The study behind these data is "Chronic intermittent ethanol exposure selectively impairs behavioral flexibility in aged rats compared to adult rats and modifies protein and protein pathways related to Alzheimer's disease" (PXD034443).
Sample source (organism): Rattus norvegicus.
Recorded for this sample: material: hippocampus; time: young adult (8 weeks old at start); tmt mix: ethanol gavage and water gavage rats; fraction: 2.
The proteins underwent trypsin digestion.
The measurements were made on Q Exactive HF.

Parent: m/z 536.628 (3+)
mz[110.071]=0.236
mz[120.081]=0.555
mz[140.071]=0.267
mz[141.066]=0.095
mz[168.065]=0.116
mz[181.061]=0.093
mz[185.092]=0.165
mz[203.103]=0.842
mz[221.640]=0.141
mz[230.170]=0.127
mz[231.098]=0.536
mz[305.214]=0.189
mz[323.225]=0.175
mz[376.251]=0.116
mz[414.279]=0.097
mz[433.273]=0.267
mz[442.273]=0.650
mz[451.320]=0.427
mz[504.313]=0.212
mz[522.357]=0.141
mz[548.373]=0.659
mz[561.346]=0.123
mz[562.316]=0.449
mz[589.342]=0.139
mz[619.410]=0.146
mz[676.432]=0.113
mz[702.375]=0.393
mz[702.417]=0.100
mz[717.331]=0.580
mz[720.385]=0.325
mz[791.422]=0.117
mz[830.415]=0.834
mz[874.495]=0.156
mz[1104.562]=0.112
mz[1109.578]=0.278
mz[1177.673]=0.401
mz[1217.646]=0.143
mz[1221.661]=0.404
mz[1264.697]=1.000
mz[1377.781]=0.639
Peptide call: TEISFRPNDPK[+304.2071] (99%)
PTMs: a TMTpro tag on K11
Intensity explained: 44%
Bonds covered: 6 of 10
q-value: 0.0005
Protein: Sodium/potassium-transporting ATPase subunit beta-1 (Atp1b1, P07340)
Protein positions: 86-96
Organism: Rattus norvegicus
Stretches of unproven order: T1-E2, F5-R6, P7-D9
Annotated peaks: 120.081 (immonium F), 203.103 (a2), 231.098 (b2), 305.214 (tag ion), 451.320 (y1), 548.373 (y2), 589.342 (y7++), 874.495 (y5), 1177.673 (y7), 1264.697 (y8), 1377.781 (y9)